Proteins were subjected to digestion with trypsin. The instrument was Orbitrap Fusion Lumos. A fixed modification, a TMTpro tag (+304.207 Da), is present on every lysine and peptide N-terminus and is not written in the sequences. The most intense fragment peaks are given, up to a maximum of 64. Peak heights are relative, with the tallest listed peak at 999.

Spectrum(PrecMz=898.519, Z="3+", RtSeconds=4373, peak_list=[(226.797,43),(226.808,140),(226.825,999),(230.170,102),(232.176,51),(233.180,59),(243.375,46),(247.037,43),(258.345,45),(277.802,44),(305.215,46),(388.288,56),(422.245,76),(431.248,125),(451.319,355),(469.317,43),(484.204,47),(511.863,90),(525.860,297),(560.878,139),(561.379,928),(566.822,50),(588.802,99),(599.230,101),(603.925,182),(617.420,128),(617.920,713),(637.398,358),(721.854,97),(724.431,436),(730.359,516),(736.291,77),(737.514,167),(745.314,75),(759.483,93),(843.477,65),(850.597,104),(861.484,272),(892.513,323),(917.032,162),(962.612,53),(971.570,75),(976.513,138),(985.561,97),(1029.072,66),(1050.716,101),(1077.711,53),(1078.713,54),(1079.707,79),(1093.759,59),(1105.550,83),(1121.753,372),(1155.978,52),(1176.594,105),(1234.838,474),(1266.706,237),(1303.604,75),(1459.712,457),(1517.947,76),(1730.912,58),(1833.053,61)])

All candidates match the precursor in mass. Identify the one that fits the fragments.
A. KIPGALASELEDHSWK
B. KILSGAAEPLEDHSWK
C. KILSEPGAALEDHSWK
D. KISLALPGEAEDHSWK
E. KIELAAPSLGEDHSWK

KISLALPGEAEDHSWK, candidate D. Match counts for b and y ions: 13 for A, 15 for B, 15 for C, 26 for D and 13 for E.

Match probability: 0.99
Fragment ions:
305.22 cleaved tag
422.25 y4-H2O^2
431.25 y4^2
451.32 y1
469.32 b3^2
484.20 PGEAE internal
525.86 b4^2
561.38 b5^2
588.80 y7^2
599.23 PGEAED internal
617.92 b6^2
637.40 y2
724.43 y3
730.36 y10^2
737.51 b1
759.48 b9^2
843.48 y4-H2O
850.60 b2
861.48 y4
892.51 p-H2O^3
917.03 b12^2
976.51 y5
985.56 b13^2
1029.07 b14^2
1050.72 b4
1093.76 a5
1105.55 y6
1121.75 b5
1176.59 y7
1234.84 b6
1459.71 y10
1517.95 b9
1833.05 b12